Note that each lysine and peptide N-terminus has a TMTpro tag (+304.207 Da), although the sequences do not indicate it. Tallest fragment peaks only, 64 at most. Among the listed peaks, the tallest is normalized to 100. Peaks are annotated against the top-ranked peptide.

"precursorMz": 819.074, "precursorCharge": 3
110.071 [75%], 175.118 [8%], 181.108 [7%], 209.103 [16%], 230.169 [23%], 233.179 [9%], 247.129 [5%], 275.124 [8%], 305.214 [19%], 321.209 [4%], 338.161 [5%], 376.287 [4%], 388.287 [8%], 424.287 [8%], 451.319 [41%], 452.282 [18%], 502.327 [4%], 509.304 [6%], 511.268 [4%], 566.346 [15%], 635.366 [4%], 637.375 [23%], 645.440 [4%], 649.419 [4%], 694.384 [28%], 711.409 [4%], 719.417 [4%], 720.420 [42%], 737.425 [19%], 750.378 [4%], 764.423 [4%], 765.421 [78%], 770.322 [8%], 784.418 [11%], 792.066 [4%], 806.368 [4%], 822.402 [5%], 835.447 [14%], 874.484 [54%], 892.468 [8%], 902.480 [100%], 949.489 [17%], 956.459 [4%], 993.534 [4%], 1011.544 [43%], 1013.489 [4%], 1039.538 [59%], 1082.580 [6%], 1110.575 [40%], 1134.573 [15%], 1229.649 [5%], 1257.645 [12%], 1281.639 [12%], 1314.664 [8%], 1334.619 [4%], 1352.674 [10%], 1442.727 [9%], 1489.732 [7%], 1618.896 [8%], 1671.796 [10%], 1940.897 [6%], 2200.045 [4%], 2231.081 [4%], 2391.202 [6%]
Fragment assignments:
m/z 451.319: y1
m/z 566.346: y2
m/z 784.418: y4
m/z 956.459: y6
m/z 1013.489: y7
m/z 452.282: b1
m/z 509.304: b2
m/z 694.384: b4
m/z 765.421: b5
m/z 902.480: b6
m/z 1039.538: b7
m/z 1110.575: b8
m/z 1257.645: b9
m/z 1314.664: b10
m/z 1442.727: b11
m/z 750.378: b12^2
m/z 1671.796: b14
m/z 720.420: y4-64
m/z 835.447: y5-64
m/z 892.468: y6-64
m/z 949.489: y7-64
m/z 1134.573: y9-64
m/z 1281.639: y10-64
m/z 1352.674: y11-64
m/z 1489.732: y12-64
m/z 511.268: b7-18^2
m/z 1940.897: b17-64
m/z 424.287: a1
m/z 737.425: a5
m/z 874.484: a6
m/z 1011.544: a7
m/z 1082.580: a8
m/z 1229.649: a9
m/z 181.108: internal-AH-28
m/z 209.103: internal-AH
m/z 247.129: internal-HH-28
m/z 275.124: internal-HH
m/z 110.071: imm(H)
m/z 305.214: intact tag
Leading candidate: FGQGAHHAFGQGGN(deam)M(ox)ADK
Chance of being right: 95%
Explained intensity: 84%
Bond coverage: 14 of 17
Protein match: Suprabasin (Sbsn, Q8CIT9)
Order not fixed by the main ion series: Q3-G4, G13-N14, M15-A16

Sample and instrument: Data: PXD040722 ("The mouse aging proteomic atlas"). Biological source: Mus musculus. Experimental condition: strain: C57BL/6J; genotype: wild type; mixed in run: ages 6, 15, 24 and 30 months. enzyme=trypsin. Measured on Orbitrap Fusion Lumos.